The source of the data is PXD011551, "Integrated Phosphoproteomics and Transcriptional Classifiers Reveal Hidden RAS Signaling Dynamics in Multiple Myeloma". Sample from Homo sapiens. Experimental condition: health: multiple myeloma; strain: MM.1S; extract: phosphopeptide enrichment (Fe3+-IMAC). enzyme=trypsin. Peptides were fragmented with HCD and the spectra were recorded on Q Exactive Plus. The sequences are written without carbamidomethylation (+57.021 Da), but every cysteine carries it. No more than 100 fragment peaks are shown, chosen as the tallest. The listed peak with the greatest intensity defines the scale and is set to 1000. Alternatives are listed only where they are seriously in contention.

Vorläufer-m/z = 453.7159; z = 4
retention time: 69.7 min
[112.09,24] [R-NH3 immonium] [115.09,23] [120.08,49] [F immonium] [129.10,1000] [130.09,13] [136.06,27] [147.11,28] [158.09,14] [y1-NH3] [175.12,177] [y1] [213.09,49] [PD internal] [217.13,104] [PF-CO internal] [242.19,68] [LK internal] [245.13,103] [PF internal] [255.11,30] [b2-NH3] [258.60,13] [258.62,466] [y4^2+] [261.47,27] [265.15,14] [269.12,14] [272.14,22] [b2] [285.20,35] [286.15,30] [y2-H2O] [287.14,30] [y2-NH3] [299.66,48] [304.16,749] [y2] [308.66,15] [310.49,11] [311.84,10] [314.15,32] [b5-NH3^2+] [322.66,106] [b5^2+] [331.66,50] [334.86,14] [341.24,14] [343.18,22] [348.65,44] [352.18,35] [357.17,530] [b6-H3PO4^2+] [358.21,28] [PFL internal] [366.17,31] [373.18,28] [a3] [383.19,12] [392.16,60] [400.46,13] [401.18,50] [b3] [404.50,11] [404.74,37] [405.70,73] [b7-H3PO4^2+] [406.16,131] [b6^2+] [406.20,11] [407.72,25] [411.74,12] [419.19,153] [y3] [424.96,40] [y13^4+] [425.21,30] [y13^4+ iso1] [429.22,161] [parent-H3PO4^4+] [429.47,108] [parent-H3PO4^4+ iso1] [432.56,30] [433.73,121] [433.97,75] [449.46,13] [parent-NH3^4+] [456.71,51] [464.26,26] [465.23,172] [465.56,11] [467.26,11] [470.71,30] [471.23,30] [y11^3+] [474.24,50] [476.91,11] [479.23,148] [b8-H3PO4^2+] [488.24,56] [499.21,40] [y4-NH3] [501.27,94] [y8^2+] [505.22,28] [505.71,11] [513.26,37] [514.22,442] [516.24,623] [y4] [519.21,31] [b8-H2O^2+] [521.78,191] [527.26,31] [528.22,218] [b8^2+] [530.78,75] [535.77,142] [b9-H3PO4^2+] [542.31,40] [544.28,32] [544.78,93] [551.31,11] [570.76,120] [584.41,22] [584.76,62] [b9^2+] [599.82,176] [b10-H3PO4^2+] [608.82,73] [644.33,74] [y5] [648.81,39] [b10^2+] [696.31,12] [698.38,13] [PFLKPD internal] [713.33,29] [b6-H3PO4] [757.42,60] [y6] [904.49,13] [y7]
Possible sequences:
1. DRESRS(ph)PFLKPDER	85%
2. DRES(ph)RSPFLKPDER	15%
Localization is not certain.
Mods: phosphorylation on S6; Chemical formula: C73H119N24O28P; Monoisotopic mass: 1810.8363 Da; Share of listed intensity explained: 59%; Backbone bonds with an ion: 12 of 13; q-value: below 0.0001; Organism: Homo sapiens; Observed mass: 1810.834 Da; Order taken from the database: S4-R5